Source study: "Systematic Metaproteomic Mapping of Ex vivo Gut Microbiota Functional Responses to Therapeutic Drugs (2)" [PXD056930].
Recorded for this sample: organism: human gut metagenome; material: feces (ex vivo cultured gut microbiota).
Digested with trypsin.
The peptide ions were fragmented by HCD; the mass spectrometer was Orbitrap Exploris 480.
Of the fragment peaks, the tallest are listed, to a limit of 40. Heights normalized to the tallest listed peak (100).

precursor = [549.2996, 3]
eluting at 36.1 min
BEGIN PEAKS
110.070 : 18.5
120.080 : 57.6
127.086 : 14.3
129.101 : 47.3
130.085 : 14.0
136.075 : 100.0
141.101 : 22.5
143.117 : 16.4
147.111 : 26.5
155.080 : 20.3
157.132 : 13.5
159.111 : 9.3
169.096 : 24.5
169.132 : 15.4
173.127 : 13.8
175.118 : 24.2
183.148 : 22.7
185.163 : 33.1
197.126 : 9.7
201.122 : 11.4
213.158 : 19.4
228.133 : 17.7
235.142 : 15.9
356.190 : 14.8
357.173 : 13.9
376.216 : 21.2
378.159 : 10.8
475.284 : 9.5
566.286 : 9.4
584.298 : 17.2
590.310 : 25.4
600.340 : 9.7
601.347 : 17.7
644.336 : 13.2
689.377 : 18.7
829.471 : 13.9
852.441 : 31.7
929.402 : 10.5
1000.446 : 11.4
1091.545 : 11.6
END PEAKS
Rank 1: VQQLDPIYVDVTQK (0.99)
Mods: none
Molecular formula: C74H120N18O24
Mass error: +2.8 ppm
Matched intensity: 44%
Bond coverage: 9 of 13
Residues the ladder does not order: V1-Q2, L4-D5, P6-I7, T12-Q13
Fragment matches: 129.101 -> y1-H2O, 130.085 -> y1-NH3, 136.075 -> immonium Y, 147.111 -> y1, 228.133 -> b2, 356.190 -> b3, 357.173 -> int QLD, 376.216 -> y3, 475.284 -> y4, 566.286 -> b5-H2O, 584.298 -> b5, 590.310 -> y5, 689.377 -> y6, 852.441 -> y7